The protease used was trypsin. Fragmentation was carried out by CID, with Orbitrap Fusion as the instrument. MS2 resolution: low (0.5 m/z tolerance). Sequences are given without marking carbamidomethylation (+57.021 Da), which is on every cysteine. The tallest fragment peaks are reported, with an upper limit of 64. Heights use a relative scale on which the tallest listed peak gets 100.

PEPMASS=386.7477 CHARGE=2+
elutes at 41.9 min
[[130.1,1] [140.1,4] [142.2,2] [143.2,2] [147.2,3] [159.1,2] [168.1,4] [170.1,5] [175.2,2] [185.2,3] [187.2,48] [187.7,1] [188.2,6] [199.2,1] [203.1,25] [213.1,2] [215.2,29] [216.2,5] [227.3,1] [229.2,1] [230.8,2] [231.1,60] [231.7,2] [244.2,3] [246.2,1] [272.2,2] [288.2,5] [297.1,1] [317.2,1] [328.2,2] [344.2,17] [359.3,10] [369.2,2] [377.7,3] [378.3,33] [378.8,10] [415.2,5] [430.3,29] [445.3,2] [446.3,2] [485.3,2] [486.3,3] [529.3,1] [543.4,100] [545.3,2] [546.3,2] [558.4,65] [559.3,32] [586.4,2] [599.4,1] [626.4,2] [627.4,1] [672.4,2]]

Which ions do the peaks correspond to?
y1+ +K 147.2
y4+ +QAV 445.3
y5+ +L 558.4
b2+ +TI 215.2
a2+ 187.2
precursor-H2O++ 377.7
y5+ 13C 559.3

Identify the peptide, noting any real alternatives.
TILQAVK (strong, 95%)

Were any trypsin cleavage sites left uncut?
No.

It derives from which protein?
Uncharacterized protein (AB1Y20_020104, A0AB34JWF3), residues 186 to 192.

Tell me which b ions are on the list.
b2.

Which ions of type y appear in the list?
y1, y4 and y5.